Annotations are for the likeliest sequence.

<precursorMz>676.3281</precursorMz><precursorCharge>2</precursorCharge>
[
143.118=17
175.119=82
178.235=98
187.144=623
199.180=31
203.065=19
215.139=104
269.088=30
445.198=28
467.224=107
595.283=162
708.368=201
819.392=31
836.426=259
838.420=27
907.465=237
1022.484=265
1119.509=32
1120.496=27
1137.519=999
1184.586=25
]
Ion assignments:
y9	1137.519
a2	187.144
y8	1022.484
y6	836.426
y7	907.465
y5	708.368
y4	595.283
y3	467.224
b2	215.139
y1	175.119
y9-H2O	1119.509
b4	445.198
y9-NH3	1120.496
Leading candidate: TLDDAQLQYER
P(correct): 99%
Competing matches: none found
Mods: none; Theoretical neutral mass: 1350.6416 Da; Error: +0.1 ppm; Share of listed intensity explained: 92%; Protein: Protein-lysine N-methyltransferase EEF2KMT-like isoform X1 (LOC113491679, A0A7E5V8E8); Neutral mass: 1350.642 Da; Order taken from the database: T1-L2, Y9-E10

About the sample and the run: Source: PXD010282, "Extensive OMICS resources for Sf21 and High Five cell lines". Species listed for the study: Spodoptera frugiperda and Trichoplusia ni. Digestion: trypsin. Fragment peaks have been charge-reduced to 1+ wherever their charge could be determined.